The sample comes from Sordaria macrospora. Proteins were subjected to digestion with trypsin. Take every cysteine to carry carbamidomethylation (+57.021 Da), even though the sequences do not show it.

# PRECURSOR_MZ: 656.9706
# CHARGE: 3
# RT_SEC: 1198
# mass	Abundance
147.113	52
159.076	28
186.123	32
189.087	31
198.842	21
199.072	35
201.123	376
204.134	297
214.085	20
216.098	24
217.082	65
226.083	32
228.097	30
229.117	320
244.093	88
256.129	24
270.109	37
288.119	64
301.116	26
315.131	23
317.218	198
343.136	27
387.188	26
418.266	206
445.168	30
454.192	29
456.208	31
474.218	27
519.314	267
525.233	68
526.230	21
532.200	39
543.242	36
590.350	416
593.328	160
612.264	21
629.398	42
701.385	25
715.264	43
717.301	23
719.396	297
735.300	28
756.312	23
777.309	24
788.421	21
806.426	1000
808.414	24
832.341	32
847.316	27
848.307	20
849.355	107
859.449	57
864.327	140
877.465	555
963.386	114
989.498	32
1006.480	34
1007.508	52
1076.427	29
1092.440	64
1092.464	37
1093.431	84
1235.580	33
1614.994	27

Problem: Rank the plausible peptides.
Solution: VEGTSSSSGGNEASEATTLGK, probability 0.99

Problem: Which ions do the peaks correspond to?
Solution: 147.113 y(1) | 159.076 internal GT | 186.123 y(2)-H2O | 189.087 internal TS | 199.072 internal SE-H2O | 201.123 a(2) | 204.134 y(2) | 216.098 internal NE-CO | 217.082 internal SE | 226.083 internal NE-H2O | 229.117 b(2) | 244.093 internal NE | 270.109 internal EGT-H2O | 288.119 internal EGT | 301.116 internal GNE | 315.131 internal NEA | 317.218 y(3) | 387.188 b(4) | 418.266 y(4) | 456.208 b(5)-H2O | 474.218 b(5) | 519.314 y(5) | 543.242 b(6)-H2O | 590.350 y(6) | 701.385 y(7)-H2O | 717.301 b(8)-H2O | 719.396 y(7) | 788.421 y(8)-H2O | 806.426 y(8) | 849.355 b(10) | 859.449 y(9)-H2O | 877.465 y(9) | 1092.440 b(12)

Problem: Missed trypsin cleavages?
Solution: Missed cleavages: none.